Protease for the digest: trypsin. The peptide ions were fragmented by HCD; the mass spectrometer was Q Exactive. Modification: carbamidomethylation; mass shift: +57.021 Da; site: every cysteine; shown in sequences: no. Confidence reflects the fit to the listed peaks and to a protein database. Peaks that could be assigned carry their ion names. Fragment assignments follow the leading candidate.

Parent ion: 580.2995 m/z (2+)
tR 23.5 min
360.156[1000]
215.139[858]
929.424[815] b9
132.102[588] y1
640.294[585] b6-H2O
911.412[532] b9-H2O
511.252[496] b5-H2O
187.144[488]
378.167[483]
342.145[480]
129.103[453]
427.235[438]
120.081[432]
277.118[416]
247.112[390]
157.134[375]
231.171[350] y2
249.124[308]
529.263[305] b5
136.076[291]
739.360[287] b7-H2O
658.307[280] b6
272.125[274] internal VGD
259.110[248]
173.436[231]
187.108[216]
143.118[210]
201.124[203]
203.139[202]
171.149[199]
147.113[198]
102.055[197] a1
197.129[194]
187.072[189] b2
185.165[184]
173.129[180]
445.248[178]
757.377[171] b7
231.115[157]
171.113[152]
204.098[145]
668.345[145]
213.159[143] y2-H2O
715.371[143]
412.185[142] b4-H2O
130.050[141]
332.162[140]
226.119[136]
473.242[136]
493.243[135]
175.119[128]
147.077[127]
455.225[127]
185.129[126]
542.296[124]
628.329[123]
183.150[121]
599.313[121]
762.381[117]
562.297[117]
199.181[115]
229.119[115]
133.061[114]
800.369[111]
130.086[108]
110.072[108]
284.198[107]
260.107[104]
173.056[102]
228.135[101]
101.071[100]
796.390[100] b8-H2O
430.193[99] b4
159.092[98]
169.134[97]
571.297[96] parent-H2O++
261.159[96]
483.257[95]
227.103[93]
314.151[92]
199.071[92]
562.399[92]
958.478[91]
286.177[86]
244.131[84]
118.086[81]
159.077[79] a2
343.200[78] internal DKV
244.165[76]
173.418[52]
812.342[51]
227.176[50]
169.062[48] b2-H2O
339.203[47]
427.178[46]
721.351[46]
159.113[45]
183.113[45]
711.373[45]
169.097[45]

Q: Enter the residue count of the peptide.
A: 11 residues long.

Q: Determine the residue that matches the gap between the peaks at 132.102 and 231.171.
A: The separation is 99.069, consistent with valine (V) at residue mass 99.068.

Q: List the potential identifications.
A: EGDKVEVGDVL
Assignment confidence: confident

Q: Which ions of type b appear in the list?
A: b2, b4, b5, b6, b7 and b9.

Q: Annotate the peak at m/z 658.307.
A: m/z 658.307 = b6; the first 6 residues (EGDKVE), charge 1+.

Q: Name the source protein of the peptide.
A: Dihydrolipoyllysine-residue acetyltransferase component 1 of pyruvate dehydrogenase complex, mitochondrial (LTA3, Q0WQF7), residues 109 to 119; number of other genes with the same peptide: 3.